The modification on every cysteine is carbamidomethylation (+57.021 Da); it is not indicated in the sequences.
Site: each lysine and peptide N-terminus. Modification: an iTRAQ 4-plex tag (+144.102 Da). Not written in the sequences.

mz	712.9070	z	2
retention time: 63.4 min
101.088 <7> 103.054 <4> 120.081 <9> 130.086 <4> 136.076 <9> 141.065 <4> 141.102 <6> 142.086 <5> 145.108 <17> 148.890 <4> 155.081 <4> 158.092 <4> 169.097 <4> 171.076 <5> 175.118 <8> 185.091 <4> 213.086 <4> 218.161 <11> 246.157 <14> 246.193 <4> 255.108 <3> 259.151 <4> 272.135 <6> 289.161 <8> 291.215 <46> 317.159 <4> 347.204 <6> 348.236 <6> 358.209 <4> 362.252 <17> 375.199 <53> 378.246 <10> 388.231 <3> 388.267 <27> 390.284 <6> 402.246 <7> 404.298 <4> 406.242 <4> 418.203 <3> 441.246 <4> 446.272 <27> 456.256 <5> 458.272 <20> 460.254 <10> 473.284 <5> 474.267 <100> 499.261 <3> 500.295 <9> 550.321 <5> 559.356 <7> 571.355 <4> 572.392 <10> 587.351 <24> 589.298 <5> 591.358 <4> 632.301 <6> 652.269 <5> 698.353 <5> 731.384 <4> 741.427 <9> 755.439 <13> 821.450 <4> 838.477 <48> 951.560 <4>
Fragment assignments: y1+ +R at 175.12, y2+ +N at 289.16, y3+ +E at 418.20, y6+ +PLI at 741.43, y7+ +P at 838.48, y8+ +I at 951.56, b1+ +T at 246.16, b2+ +E at 375.20, b3+ +V at 474.27, b4+ +I at 587.35, y1-NH3+ at 158.09, y2-NH3+ at 272.14, y7-NH3+ at 821.45, b3-H2O+ at 456.26, a1+ at 218.16, a2+ at 347.20, a3+ at 446.27, a4+ at 559.36, internal PPLIE at 550.32, intact tag at 145.11
Top hit: TEVIPPLIENR 0.90
Modifications: only the fixed ones
Elemental formula: C61[13C]3H109N16[15N]O19
Calculated monoisotopic mass: 1423.8157 Da
Precursor mass error: -11.4 ppm
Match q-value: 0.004
Source protein: Apolipoprotein B-100 (APOB, P04114)
Location: 950-960
Taxon: Homo sapiens
Precursor neutral mass: 1423.799 Da

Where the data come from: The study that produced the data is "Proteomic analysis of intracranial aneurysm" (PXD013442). Species: Homo sapiens. Pooled tissue disrupted in liquid nitrogen, lysed in 0.5% SDS/100 mM TEAB, BCA assay; serum pooled and depleted with MARS-14 column; iTRAQ labelling; LC-MS/MS on LTQ Orbitrap. Conditions of this sample: material: brain vessel tissue; groups in itraq mix: control and three intracranial aneurysm subgroups (pooled). The proteins were cleaved with trypsin. The spectra come from LTQ Orbitrap, and fragmentation was by HCD.